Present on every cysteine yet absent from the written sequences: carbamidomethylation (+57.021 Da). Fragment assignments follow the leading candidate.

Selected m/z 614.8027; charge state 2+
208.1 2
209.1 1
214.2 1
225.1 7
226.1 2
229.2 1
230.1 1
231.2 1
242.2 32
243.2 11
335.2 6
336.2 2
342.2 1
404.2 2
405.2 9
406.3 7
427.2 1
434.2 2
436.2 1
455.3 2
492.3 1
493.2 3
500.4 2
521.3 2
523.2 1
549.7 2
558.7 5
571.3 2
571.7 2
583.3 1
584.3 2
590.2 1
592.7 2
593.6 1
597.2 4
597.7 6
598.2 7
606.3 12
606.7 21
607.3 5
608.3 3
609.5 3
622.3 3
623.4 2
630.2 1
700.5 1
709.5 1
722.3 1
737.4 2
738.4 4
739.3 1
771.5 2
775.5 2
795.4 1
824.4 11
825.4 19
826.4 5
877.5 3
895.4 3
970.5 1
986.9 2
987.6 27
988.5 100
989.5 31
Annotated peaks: b2-NH3 at 225.1, b2 at 242.2, y3 at 335.2, b3 at 405.2, y5 at 521.3, prec-NH3++ at 606.7, b5 at 607.3, y6 at 622.3, y7 at 737.4, y8 at 824.4, b8-NH3 at 877.5, y9 at 987.6
Best candidate: LQYSDTSVSTK (confidence 99%)
Modified residues: none
Elemental formula: C52H85N13O21
Error: -6.1 ppm
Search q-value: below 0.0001
Source protein: ubiquitinyl hydrolase 1 (AB1Y20_003766, A0AB34J5M5)
Neutral mass: 1227.591 Da
Residues whose order the peaks leave open: L1-Q2, S7-V8, S9-K11

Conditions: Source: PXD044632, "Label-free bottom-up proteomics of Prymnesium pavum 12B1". Sample origin: Prymnesium parvum. Peptides were generated by digestion with trypsin. Precursors were fragmented using CID; instrument: Orbitrap Fusion. MS2 resolution: low (0.5 m/z tolerance).